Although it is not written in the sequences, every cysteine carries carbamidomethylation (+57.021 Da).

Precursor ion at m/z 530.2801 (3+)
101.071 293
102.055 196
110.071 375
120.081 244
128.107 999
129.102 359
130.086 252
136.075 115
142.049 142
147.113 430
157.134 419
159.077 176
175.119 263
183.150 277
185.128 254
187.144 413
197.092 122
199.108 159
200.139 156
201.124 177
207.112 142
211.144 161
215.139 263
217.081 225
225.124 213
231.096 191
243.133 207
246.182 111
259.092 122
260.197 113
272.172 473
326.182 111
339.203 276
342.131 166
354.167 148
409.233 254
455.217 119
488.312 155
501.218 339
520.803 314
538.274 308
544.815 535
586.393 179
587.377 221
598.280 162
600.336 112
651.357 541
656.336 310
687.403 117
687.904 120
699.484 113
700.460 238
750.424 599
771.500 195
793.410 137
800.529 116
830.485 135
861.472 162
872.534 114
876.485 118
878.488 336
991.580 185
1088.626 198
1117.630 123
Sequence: [Acetyl]-LSEEPLQVLEHPR, probability 0.99
Modifications: acetylation on the N-terminus; Theoretical neutral mass: 1587.8257 Da; Precursor mass error: -4.5 ppm; Backbone bonds with an ion: 10 of 12; Protein: Endoplasmic reticulum aminopeptidase 1 (ERAP1, Q9NZ08); Order not shown by the fragments: L1-S2
Peak assignments: [(175.119, "y1"), (272.172, "y2"), (409.233, "y3"), (538.274, "y4"), (651.357, "y5"), (326.182, "y5^2"), (750.424, "y6"), (878.488, "y7"), (991.580, "y8"), (1088.626, "y9"), (544.815, "y9^2"), (243.133, "b2"), (501.218, "b4"), (598.280, "b5"), (861.472, "y7-17"), (600.336, "y10-18^2"), (225.124, "b2-18"), (354.167, "b3-18"), (128.107, "a1"), (215.139, "a2"), (183.150, "internal PL-28"), (211.144, "internal PL"), (217.081, "internal SE"), (231.096, "internal EE-28"), (259.092, "internal EE"), (339.203, "internal PLQ"), (101.071, "immonium Q"), (102.055, "immonium E"), (110.071, "immonium H")]

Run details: The sample material stems from Homo sapiens. Proteins were digested with trypsin. Fragmented using HCD.